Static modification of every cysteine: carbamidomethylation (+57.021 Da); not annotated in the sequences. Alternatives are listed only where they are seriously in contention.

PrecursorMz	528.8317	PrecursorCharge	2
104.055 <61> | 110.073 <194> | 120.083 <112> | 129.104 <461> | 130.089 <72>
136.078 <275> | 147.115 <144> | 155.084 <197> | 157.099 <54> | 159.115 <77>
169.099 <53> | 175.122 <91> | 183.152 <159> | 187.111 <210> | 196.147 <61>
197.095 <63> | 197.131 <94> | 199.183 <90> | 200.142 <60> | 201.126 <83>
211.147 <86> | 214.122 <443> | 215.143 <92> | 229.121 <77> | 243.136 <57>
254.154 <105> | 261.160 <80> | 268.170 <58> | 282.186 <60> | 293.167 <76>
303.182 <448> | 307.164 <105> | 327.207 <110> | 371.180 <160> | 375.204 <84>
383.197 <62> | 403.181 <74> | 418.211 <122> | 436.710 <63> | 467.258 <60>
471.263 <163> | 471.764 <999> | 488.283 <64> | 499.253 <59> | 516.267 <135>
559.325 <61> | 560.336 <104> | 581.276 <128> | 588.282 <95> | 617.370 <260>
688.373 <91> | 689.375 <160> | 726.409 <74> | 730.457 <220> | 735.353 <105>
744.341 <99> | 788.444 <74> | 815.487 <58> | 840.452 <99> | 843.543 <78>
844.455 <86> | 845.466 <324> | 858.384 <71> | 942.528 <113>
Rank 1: VNIIGGSVAVK
Conf.: near certain
Modifications: none; Chemical formula: C47H85N13O14; Intensity explained: 21%; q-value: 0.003; Observed mass: 1055.649 Da; Stretches of unproven order: V1-N2, G5-V10
Matched peaks: y1-H2O = 129.104, y1-NH3 = 130.089, y1 = 147.115, b2-NH3 = 197.095, b2 = 214.122, b3 = 327.207, y7 = 617.370, y8 = 730.457, y9 = 843.543
Probable second peptide in the scan: MDRLPLNYYDQR [z=3] - y1 = 175.122, y2 = 303.182, b3 = 403.181, y3 = 418.211, b4 = 516.267, y4 = 581.276, b6 = 726.409, y5 = 744.341, b7 = 840.452, y6 = 858.384

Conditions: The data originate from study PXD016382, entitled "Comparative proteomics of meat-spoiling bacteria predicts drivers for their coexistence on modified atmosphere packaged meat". Sample conditions: material: bacterial cells; medium: meat simulation medium; time: exponential growth phase. Digestion protease: trypsin. Instrument = Q Exactive HF-X; fragmentation = HCD.